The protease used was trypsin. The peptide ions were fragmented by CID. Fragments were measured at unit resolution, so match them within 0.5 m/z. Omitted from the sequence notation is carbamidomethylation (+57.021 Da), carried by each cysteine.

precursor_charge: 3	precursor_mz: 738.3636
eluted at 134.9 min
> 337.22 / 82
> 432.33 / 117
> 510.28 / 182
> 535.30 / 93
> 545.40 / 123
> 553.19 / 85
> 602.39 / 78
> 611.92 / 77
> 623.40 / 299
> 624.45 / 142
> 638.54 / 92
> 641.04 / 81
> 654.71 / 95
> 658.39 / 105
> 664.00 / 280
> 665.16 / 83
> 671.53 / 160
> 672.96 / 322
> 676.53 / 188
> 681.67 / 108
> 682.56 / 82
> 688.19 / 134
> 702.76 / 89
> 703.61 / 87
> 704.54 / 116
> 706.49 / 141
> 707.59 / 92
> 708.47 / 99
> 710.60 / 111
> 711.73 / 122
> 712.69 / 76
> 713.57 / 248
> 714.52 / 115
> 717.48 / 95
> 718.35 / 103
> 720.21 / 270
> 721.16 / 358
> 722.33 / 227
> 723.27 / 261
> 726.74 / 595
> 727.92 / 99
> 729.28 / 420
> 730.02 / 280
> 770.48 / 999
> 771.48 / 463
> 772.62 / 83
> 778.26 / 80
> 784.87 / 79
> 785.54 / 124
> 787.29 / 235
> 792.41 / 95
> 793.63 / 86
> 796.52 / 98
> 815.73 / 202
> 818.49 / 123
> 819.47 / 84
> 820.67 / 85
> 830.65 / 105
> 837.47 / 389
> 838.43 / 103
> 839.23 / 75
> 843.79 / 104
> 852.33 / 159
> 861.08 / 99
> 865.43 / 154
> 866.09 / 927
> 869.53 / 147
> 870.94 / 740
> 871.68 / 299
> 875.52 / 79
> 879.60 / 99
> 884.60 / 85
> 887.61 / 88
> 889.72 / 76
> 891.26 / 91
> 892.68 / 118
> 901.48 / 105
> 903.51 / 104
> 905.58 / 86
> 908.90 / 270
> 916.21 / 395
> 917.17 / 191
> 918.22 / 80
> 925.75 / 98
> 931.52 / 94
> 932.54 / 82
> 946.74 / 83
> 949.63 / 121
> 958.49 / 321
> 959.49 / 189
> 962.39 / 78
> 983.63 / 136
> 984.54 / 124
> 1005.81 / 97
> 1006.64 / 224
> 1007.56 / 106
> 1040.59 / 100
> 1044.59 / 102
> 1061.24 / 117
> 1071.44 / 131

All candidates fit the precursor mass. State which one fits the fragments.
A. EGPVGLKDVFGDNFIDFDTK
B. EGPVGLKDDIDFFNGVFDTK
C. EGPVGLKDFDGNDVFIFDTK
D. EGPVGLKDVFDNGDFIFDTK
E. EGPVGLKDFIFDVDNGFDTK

Pick C, EGPVGLKDFDGNDVFIFDTK. Totals of matched b and y ions: 11 for A, 11 for B, 16 for C, 14 for D and 11 for E.

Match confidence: 0.99
Interpreted peaks: 510.28 (y4), 623.40 (y5), 770.48 (y6), 869.53 (y7), 887.61 (y15^2), 916.21 (y16^2), 553.19 (b6), 796.52 (b8), 672.96 (b13^2), 983.63 (b18^2), 535.30 (b6-H2O), 624.45 (y5 isotope), 771.48 (y6 isotope)